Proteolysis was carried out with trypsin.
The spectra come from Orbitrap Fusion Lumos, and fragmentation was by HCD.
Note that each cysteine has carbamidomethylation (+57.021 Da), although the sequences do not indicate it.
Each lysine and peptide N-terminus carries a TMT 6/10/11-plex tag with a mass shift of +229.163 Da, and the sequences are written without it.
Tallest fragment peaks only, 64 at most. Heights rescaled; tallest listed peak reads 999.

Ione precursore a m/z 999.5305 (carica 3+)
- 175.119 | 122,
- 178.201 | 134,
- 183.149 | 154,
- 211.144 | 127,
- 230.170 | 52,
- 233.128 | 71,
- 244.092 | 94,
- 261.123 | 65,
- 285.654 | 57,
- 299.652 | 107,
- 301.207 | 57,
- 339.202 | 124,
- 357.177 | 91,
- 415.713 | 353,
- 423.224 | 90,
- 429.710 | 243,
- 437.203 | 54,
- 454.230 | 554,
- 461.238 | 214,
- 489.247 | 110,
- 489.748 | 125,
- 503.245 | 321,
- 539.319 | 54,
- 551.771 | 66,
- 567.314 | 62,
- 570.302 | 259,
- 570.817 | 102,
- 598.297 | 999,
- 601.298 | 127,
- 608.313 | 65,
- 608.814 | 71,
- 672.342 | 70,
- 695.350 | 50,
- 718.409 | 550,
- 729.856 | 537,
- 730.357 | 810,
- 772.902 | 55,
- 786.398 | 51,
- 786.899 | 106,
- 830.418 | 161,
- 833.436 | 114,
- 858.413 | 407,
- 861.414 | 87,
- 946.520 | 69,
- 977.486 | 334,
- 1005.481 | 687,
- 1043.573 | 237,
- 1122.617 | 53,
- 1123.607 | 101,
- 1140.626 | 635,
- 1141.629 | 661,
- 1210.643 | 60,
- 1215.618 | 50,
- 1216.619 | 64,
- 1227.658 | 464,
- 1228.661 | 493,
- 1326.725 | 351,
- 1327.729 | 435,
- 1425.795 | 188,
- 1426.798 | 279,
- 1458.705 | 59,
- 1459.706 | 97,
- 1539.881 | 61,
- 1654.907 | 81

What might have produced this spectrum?
ACHPYFPLQDIVVSPPLDSLTLER (0.99)

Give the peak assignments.
mz,ion
175.119,y1+
183.149,internal PL-CO
211.144,internal PL
230.170,tag ion
233.128,internal PY-CO
244.092,internal QD
261.123,internal PY
299.652,b3++
301.207,b1+
339.202,internal PLQ
357.177,internal LQD
423.224,internal PPLD
429.710,b5++
454.230,internal PLQD
461.238,b2+
503.245,b6++
551.771,b7++
567.314,internal PLQDI
570.302,a3+
570.817,y10++
598.297,b3+
608.313,b8++
608.814,b8++ M+1
672.342,b9++
695.350,b4+
718.409,y6+
729.856,b10++
730.357,b10++ M+1
786.398,b11++
830.418,a5+
833.436,y7+
858.413,b5+
946.520,y8+
977.486,a6+
1005.481,b6+
1043.573,y9+
1122.617,y10-H2O+
1123.607,y10-NH3+
1140.626,y10+
1141.629,y10+ M+1
1215.618,b8+
1216.619,b8+ M+1
1227.658,y11+
1228.661,y11+ M+1
1326.725,y12+
1327.729,y12+ M+1
1425.795,y13+
1426.798,y13+ M+1
1458.705,b10+
1459.706,b10+ M+1

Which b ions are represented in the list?
b1, b2, b3, b4, b5, b6, b7, b8, b9, b10 and b11.

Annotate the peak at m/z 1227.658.
That's y11+ at m/z 1227.658, in other words the last 11 residues (SPPLDSLTLER), charge 1+.